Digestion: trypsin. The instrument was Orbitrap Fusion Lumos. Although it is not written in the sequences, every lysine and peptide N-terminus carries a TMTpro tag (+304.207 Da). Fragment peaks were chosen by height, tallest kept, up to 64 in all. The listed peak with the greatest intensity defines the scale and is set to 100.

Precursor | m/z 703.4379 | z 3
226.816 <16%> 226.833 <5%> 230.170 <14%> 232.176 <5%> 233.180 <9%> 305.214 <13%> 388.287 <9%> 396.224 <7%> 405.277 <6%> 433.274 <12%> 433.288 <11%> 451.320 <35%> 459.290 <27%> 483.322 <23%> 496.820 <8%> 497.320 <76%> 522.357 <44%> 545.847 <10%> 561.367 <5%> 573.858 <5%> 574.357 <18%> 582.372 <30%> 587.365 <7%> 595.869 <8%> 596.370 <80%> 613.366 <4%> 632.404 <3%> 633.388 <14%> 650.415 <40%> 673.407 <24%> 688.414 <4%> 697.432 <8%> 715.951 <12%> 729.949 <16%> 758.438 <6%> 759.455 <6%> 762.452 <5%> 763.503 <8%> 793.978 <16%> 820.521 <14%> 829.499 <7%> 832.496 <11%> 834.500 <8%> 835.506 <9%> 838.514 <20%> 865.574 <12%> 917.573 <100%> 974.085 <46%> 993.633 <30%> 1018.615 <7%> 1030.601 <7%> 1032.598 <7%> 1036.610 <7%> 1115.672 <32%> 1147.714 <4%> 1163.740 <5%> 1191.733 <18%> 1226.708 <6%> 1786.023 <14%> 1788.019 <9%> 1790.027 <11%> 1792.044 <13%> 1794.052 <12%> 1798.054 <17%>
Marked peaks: 451.320 y1 +K; 522.357 y2 +A; 650.415 y3 +Q; 763.503 y4 +I; 820.521 y5 +G; 917.573 y6 +P; 459.290 y6^2+; 1018.615 y7 +T; 1115.672 y8 +P; 838.514 y10^2+ +KQ; 433.274 b1 +Q; 865.574 b2 +K; 433.288 b2^2+; 993.633 b3 +Q; 497.320 b3^2+; 545.847 b4^2+ +P; 1191.733 b5 +T; 596.370 b5^2+; 673.407 b7^2+ +PG; 729.949 b8^2+ +I; 793.978 b9^2+ +Q; 829.499 b10^2+ +A; 632.404 y3-18; 633.388 y3-17; 1226.708 y9-17; 613.366 y9-18^2+; 587.365 b5-18^2+; 405.277 a1; 1163.740 a5; 697.432 prec-18^3+; 396.224 internal PGIQ; 561.367 internal KQ; 305.214 whole tag
Proposed sequence: QKQPTPGIQAK, confident, 99%
Modified residues: only the fixed ones; Elemental formula: C76[13C]21H165N19[15N]6O25; Intensity explained: 67%; Precursor neutral mass: 2107.292 Da